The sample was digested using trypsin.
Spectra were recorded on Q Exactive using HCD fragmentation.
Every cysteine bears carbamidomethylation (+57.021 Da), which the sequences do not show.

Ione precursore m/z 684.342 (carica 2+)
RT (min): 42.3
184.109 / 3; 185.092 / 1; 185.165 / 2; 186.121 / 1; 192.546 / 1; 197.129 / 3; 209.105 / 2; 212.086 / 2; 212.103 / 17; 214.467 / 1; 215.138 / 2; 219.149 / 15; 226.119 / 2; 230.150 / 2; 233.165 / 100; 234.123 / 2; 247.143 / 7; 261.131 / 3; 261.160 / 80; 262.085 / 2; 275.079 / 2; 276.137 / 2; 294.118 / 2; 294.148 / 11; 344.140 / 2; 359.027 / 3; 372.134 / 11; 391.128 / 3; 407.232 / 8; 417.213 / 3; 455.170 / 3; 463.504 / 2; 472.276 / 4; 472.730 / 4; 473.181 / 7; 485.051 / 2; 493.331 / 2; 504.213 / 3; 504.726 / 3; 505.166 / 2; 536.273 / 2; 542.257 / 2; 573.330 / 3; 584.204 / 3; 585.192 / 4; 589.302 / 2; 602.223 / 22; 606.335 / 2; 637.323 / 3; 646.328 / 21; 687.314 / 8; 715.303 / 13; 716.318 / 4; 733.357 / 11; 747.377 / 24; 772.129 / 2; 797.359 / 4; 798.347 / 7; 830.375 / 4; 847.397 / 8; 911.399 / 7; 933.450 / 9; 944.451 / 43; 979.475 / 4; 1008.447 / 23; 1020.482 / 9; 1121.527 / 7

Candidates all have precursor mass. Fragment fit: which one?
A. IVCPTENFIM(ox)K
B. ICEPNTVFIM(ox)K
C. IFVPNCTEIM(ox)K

Best fit: C

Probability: 99%
Assignments:
184.109	int. PN-CO
197.129	int. VP
212.103	int. PN
230.150	y2-CH4SO+
233.165	a2+
261.160	b2+
262.085	int. CT
275.079	int. NC
276.137	y2-H2O+
294.148	y2+
372.134	int. PNC
391.128	int. CTE
407.232	y3+
472.276	y4-CH4SO+
472.730	y8-CH4SO++
473.181	int. PNCT
504.213	int. CTEI
504.726	y8++
505.166	int. NCTE
536.273	y4+
602.223	int. PNCTE
637.323	y5+
715.303	int. PNCTEI
733.357	y6-CH4SO+
797.359	y6+
847.397	y7-CH4SO+
911.399	y7+
944.451	y8-CH4SO+
1008.447	y8+
Probable co-eluting peptide: VFTSWTGGGAAASR [z=2] - b2+ 247.143, y7+ 589.302, y8+ 646.328, y9+ 747.377, y10+ 933.450, y11+ 1020.482, y12+ 1121.527